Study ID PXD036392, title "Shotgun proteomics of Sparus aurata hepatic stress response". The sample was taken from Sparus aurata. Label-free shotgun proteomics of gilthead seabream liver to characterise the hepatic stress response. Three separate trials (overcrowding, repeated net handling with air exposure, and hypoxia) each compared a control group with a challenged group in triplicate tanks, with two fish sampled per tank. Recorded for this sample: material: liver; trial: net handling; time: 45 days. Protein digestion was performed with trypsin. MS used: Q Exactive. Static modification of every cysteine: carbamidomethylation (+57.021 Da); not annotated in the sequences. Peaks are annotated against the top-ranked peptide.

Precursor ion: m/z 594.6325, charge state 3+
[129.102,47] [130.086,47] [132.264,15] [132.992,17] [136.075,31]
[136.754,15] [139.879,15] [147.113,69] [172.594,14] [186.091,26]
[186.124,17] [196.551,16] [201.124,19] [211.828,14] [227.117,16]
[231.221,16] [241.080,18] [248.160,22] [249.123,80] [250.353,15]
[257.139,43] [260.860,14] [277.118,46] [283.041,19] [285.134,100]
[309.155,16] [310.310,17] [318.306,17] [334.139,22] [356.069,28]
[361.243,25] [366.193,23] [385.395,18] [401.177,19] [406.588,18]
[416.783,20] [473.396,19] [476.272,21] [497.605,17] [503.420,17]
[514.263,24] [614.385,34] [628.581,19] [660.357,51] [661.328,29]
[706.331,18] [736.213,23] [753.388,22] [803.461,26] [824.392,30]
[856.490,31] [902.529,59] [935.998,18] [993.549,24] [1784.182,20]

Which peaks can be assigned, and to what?
147.11 is y1 | 361.24 is y3 | 614.39 is y6 | 856.49 is y8 | 993.55 is y9 | 660.36 is y12^2 | 753.39 is y14^2 | 277.12 is b2 | 334.14 is b3 | 129.10 is y1-18 | 130.09 is y1-17 | 249.12 is a2 | 706.33 is internal-PTQHNQ

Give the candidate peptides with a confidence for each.
FEGEPTQHNQPGVTLK - near certain, 99%
Further peaks fit a co-eluting peptide: REDIFYCGK (2+), giving 401.18 is b3 | 514.26 is b4 | 661.33 is b5 | 824.39 is b6